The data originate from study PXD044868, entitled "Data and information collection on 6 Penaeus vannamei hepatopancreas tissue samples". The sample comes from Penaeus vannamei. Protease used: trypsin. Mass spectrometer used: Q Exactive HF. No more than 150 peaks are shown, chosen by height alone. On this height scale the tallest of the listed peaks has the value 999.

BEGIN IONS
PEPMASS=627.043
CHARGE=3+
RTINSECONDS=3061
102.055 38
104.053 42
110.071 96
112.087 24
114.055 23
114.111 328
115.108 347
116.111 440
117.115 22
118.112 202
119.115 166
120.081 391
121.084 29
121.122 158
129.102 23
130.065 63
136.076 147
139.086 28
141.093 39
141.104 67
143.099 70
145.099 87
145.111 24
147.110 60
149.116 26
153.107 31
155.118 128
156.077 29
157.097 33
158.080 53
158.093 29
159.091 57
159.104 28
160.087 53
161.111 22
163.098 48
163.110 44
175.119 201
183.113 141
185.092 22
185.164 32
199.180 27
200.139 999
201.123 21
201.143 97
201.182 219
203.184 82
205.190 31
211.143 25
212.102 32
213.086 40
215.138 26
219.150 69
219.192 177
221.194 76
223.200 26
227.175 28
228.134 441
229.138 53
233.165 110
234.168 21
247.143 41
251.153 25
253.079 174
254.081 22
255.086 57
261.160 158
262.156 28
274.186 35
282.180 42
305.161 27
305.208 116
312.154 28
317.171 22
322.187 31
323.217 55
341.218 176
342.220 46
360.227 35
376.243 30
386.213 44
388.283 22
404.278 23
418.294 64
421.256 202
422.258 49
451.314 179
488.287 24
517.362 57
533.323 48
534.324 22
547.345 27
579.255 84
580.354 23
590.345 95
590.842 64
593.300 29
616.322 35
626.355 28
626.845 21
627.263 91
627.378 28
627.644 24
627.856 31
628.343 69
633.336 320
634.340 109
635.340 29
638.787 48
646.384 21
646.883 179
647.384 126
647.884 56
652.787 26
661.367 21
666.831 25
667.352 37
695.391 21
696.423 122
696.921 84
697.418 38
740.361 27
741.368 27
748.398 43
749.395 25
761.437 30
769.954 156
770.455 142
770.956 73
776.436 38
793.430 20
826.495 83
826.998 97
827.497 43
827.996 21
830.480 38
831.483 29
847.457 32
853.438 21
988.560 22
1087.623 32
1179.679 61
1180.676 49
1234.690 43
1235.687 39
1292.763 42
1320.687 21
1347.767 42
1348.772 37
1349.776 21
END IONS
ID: NILFVINK[+304.2054]PDVFR
Confidence in the match: firm
PTMs: an iTRAQ 8-plex tag on K8
Calculated monoisotopic mass: 1878.1034 Da
Bonds covered: 10 of 12
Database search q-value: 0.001
From protein: Nascent polypeptide-associated complex alpha (C7M84_020412, A0A3R7LXD0)
Residues: 90-102
Stretches of unproven order: N1-I2, P9-D10
What each peak is:
m/z 175.119: y_1
m/z 322.187: y_2
m/z 421.256: y_3
m/z 633.336: y_5
m/z 317.171: y_5^2
m/z 533.323: y_6^2
m/z 1179.679: y_7
m/z 590.345: y_7^2
m/z 1292.763: y_8
m/z 646.883: y_8^2
m/z 696.423: y_9^2
m/z 769.954: y_10^2
m/z 826.495: y_11^2
m/z 228.134: b_2
m/z 341.218: b_3
m/z 488.287: b_4
m/z 158.093: y_1-NH3
m/z 305.161: y_2-NH3
m/z 761.437: y_10-NH3^2
m/z 200.139: a_2
m/z 185.092: int. PD-CO
m/z 199.180: int. IL-CO
m/z 213.086: int. PD
m/z 219.150: int. FV-CO
m/z 227.175: int. IL
m/z 233.165: int. LF-CO
m/z 247.143: int. FV
m/z 261.160: int. LF
m/z 312.154: int. PDV
m/z 360.227: int. LFV
m/z 112.087: imm(R-NH3)
m/z 114.111: reporter
m/z 115.108: reporter
m/z 116.111: reporter
m/z 117.115: reporter
m/z 118.112: reporter
m/z 119.115: reporter
m/z 121.122: reporter
m/z 201.143: a_2+i
m/z 229.138: b_2+i
m/z 234.168: int. LF-CO+i
m/z 342.220: b_3+i
m/z 422.258: y_3+i
m/z 590.842: y_7^2+i
m/z 634.340: y_5+i
m/z 635.340: y_5+2i
m/z 647.384: y_8^2+i
m/z 647.884: y_8^2+2i
m/z 696.921: y_9^2+i
m/z 697.418: y_9^2+2i
m/z 770.455: y_10^2+i
m/z 770.956: y_10^2+2i
m/z 826.998: y_11^2+i
m/z 827.497: y_11^2+2i
m/z 827.996: y_11^2+3i
m/z 1180.676: y_7+i